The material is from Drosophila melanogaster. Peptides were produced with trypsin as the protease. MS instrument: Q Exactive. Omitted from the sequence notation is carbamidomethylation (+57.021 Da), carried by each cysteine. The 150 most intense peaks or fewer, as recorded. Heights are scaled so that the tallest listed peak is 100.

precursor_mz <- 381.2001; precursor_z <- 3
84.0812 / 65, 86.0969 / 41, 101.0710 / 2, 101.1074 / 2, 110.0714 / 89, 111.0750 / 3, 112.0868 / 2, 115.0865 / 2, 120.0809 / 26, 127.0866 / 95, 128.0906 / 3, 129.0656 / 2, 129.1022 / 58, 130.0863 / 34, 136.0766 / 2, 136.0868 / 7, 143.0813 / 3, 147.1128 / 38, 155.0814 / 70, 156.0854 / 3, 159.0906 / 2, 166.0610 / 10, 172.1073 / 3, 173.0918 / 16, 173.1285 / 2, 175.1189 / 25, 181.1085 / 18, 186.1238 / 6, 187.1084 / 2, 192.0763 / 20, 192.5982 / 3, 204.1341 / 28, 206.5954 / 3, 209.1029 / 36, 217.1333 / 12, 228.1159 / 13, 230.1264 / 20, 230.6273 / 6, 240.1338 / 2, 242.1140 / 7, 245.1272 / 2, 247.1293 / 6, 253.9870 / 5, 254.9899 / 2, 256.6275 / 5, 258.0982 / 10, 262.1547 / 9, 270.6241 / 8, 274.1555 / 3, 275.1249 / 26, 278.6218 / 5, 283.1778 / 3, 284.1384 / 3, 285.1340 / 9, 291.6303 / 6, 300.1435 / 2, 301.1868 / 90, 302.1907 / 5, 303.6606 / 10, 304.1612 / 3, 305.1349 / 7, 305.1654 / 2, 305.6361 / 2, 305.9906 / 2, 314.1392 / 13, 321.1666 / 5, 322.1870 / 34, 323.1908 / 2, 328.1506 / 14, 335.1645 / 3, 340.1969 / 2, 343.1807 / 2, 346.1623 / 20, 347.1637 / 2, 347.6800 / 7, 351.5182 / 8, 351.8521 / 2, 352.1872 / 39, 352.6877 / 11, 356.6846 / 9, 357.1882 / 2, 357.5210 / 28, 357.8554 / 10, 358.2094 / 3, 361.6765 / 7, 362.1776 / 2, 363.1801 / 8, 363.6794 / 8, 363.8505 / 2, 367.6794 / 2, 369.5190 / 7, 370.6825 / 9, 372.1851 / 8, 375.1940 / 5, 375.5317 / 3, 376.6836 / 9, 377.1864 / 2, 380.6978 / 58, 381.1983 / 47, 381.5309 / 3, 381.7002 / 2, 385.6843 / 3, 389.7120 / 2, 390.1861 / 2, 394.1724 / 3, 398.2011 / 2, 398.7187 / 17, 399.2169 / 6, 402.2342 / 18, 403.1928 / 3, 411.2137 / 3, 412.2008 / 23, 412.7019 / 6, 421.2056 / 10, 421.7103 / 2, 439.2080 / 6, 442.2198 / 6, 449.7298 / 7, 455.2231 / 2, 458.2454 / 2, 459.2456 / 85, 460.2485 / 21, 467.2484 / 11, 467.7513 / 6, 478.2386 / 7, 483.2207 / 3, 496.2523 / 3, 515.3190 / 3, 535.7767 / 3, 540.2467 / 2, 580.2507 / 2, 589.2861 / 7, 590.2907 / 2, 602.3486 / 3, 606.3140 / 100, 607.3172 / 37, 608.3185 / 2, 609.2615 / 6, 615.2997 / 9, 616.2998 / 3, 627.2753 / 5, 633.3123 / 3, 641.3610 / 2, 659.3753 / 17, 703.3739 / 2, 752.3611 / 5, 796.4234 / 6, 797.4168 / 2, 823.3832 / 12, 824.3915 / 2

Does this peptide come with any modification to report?
None to report.

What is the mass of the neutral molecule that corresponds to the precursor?
Computed: 1140.578 Da. Method: (m/z − 1.00728) × 3.

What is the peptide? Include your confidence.
AHHHGSLTPGK
Confidence: 99%

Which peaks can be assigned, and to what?
301.1868 = y3+; 110.0714 = imm H; 84.0812 = imm K-NH3; 129.1022 = y1-H2O+; 381.1983 = precursor+++; 86.0969 = imm L/I; 147.1128 = y1+; 209.1029 = b2+; 130.0863 = y1-NH3+; 204.1341 = y2+; 357.5210 = y10+++; 412.2008 = b8-H2O++; 346.1623 = b3+; 181.1085 = a2+; 402.2342 = y4+; 398.7187 = y8++; 659.3753 = y7+; 328.1506 = b3-H2O+; 314.1392 = b6++; 467.2484 = y9++; 421.2056 = b8++; 357.8554 = y10+++ isotope; 370.6825 = b7++; 270.6241 = b5++; 361.6765 = b7-H2O++; 305.1349 = b6-H2O++; 242.1140 = b4++; 609.2615 = b6-H2O+; 399.2169 = y8++ isotope; 467.7513 = y9++ isotope; 186.1238 = y2-H2O+; 412.7019 = b8-H2O++ isotope; 796.4234 = y8+; 627.2753 = b6+; 302.1907 = y3+ isotope; 375.1940 = precursor-H2O+++; 283.1778 = y3-H2O+; 381.5309 = precursor+++ isotope; 483.2207 = b4+; 602.3486 = y6+; 535.7767 = y10++; 375.5317 = precursor-H2O+++ isotope; 515.3190 = y5+; 111.0750 = imm H isotope; 389.7120 = y8-H2O++; 101.1074 = imm K; 421.7103 = b8++ isotope; 641.3610 = y7-H2O+; 458.2454 = y9-H2O++; 347.1637 = b3+ isotope; 540.2467 = b5+; 455.2231 = a4+; 305.6361 = b6-H2O++ isotope; 362.1776 = b7-H2O++ isotope; 187.1084 = y2-NH3+